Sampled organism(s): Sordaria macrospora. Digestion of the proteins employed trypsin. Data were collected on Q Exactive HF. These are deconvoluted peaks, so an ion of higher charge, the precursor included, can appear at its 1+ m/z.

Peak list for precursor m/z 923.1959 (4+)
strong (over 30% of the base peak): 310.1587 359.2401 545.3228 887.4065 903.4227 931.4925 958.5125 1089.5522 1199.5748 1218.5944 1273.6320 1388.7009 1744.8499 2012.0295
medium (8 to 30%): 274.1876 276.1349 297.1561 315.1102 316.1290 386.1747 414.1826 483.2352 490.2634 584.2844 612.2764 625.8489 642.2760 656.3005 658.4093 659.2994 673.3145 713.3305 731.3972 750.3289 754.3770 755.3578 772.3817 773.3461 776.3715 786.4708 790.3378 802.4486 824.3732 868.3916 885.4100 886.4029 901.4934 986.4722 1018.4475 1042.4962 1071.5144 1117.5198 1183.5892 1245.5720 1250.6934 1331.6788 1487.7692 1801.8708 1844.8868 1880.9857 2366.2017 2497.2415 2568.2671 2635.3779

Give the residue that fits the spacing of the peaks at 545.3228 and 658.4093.
Peak-to-peak difference 113.0865; matches leucine or isoleucine (L/I), residue mass 113.0841.

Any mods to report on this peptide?
Yes, report carbamidomethylation on C20.

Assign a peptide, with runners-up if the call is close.
ISGTNAEVMPAQWEFQVGPC[+57.0215]VGIEMGDQLWLAR
Probability: 99%
Next best: n/a

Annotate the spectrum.
958.5125 (y8) | 1388.7009 (y12) | 1218.5944 (y10) | 1089.5522 (y9) | 545.3228 (y4) | 1199.5748 (b12) | 903.4227 (b9) | 359.2401 (y3) | 1744.8499 (y15) | 786.4708 (y6) | 612.2764 (int(PAQWE)) | 901.4934 (y7) | 297.1561 (int(PAQ)) | 772.3817 (b8) | 414.1826 (int(VGPC[+57.0215])) | 658.4093 (y5) | 1331.6788 (y11) | 315.1102 (int(GPC[+57.0215])) | 1071.5144 (b11) | 483.2352 (int(PAQW)) | 1801.8708 (y16) | 886.4029 (b9-NH3) | 755.3578 (b8-NH3) | 276.1349 (int(FQ)) | 885.4100 (b9-H2O) | 316.1290 (int(WE)) | 673.3145 (b7) | 1487.7692 (y13) | 754.3770 (b8-H2O)

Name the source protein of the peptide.
Glutamine synthetase (SMACR_09041, A0A8S8ZJC2), residues 193 to 225.

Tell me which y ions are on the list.
y3, y4, y5, y6, y7, y8, y9, y10, y11, y12, y13, y15 and y16.

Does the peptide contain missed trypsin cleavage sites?
None present.